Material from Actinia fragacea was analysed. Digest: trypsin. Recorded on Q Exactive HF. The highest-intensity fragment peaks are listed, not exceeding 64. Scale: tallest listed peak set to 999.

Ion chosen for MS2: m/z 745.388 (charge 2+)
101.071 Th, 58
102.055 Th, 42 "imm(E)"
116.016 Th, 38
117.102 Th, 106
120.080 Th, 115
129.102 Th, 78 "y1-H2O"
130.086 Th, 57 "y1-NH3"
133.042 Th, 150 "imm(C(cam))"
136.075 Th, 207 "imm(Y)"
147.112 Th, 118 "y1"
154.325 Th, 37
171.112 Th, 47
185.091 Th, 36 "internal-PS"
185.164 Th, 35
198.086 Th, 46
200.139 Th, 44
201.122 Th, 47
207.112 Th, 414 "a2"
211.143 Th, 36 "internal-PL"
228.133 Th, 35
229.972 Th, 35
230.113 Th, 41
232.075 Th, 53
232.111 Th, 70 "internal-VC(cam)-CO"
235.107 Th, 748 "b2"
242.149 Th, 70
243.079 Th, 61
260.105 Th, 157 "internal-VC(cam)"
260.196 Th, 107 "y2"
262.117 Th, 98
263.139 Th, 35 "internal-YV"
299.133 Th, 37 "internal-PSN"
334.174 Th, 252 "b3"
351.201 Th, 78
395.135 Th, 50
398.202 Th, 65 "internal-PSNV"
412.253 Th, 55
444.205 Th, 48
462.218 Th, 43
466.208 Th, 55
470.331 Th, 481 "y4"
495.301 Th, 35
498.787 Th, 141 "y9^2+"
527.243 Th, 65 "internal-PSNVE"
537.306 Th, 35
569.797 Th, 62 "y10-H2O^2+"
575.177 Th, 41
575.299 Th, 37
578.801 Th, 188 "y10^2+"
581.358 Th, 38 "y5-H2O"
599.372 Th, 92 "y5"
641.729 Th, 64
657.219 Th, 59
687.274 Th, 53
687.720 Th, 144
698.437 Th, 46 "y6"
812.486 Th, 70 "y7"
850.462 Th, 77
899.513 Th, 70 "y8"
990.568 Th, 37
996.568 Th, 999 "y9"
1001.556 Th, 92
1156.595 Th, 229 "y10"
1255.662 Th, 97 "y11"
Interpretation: AYVC(cam)PSNVEPLLK
Assignment confidence: firm
Theoretical neutral mass: 1488.7647 Da
Share of listed intensity explained: 72%
Bond coverage: 10 of 12
Protein: Nicotinate phosphoribosyltransferase (LOC116290418, A0A6P8HA28)
Position in protein: 459-471
Precursor neutral mass: 1488.761 Da
Order not shown by the fragments: A1-Y2, P10-L11